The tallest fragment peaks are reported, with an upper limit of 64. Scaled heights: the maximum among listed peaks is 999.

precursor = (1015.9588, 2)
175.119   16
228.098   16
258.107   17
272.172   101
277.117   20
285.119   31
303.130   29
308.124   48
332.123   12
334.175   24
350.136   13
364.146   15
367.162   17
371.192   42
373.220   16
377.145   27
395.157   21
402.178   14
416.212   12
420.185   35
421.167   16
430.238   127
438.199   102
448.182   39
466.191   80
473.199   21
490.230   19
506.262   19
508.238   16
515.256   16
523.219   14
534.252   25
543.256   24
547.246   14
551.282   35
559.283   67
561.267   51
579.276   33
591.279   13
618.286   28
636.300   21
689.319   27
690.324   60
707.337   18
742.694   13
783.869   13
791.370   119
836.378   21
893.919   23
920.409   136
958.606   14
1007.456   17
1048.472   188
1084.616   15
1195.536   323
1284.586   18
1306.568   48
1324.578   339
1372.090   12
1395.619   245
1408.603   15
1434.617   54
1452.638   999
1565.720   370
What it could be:
* ASSGYLGAEFQETMEGTPR | 0.99
Elemental formula: C86H131N23O32S
Calculated mass: 2029.9051 Da
Mass error: -1.0 ppm
Share of listed intensity explained: 89%
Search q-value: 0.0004
Neutral mass: 2029.903 Da
Residues whose order the peaks leave open: A1-G4
Assignments: {"y1": 175.119, "y2": 272.172, "y3": 373.220, "y4": 430.238, "y5": 559.283, "y6": 690.324, "y7": 791.370, "y8": 920.409, "y9": 1048.472, "y10": 1195.536, "y11": 1324.578, "y12": 1395.619, "y13": 1452.638, "y14": 1565.720, "b4": 303.130, "b5": 466.191, "b6": 579.276, "b7": 636.300, "b8": 707.337, "b9": 836.378, "y11-H2O": 1306.568, "y13-H2O": 1434.617, "b3-H2O": 228.098, "b4-H2O": 285.119, "b5-H2O": 448.182, "b6-H2O": 561.267, "b7-H2O": 618.286, "b8-H2O": 689.319, "a5": 438.199, "a6": 551.282, "prec-NH3^2": 1007.456, "internal-QE": 258.107, "internal-EF": 277.117, "internal-SGY": 308.124, "internal-GYL": 334.175, "internal-LGAE": 371.192, "internal-SSGY": 395.157}

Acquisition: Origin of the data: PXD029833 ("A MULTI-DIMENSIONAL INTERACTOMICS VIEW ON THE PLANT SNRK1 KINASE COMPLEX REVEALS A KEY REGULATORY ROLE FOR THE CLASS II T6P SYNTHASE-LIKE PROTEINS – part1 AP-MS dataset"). organism=Arabidopsis thaliana. Protease: trypsin.